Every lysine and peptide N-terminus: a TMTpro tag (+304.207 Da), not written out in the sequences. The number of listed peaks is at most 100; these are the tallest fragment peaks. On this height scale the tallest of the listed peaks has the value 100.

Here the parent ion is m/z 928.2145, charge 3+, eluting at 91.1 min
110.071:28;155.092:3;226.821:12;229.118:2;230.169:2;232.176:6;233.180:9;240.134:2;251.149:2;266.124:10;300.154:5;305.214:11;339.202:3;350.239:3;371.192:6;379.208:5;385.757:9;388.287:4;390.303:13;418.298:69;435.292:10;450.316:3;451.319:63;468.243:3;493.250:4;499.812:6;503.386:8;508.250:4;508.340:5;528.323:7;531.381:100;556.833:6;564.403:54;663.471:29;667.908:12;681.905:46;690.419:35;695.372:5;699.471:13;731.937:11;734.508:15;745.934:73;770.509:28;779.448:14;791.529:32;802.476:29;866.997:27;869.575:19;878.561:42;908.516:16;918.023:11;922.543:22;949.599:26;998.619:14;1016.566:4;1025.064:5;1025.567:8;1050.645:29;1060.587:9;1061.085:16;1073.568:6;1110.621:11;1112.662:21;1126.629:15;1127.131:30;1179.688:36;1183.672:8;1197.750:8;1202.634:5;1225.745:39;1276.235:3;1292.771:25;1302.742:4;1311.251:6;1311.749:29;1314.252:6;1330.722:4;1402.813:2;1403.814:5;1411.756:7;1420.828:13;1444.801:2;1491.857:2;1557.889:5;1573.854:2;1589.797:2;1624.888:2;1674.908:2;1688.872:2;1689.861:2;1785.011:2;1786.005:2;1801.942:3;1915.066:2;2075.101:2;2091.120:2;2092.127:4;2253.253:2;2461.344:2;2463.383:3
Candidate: LIPAAVEGGLHQIETASGAVLK
Reliability: 99%
Matched intensity: 79%; Residues the ladder does not order: P3-A4
Marked peaks:
110.071 → Imm-H
229.118 → int. VE
240.134 → int. PAA
251.149 → int. LH
266.124 → int. HQ
300.154 → int. AVE
305.214 → whole tag
339.202 → int. PAAV
371.192 → int. QIE
379.208 → int. LHQ
390.303 → a1
418.298 → b1
451.319 → y1
468.243 → int. PAAVE
503.386 → a2
508.250 → int. HQIE
531.381 → b2
564.403 → y2
663.471 → y3
681.905 → b11++
699.471 → b4
734.508 → y4
745.934 → b12++
770.509 → b5
779.448 → y12++
791.529 → y5
802.476 → b13++
866.997 → b14++
869.575 → b6
878.561 → y6
908.516 → b15-H2O++
922.543 → prec-NH3+++
949.599 → y7
998.619 → b7
1025.064 → b18++
1025.567 → b18++ iso1
1050.645 → y8
1060.587 → b19++
1061.085 → b19++ iso1
1112.662 → b9
1126.629 → y20++
1127.131 → y20++ iso1
1179.688 → y9
1197.750 → a10
1225.745 → b10
1292.771 → y10
1402.813 → y11-H2O
1403.814 → y11-NH3
1420.828 → y11
1557.889 → y12
1785.011 → y15
1786.005 → y15 iso1

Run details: The enzyme used for digestion was trypsin. Instrument = Orbitrap Fusion Lumos.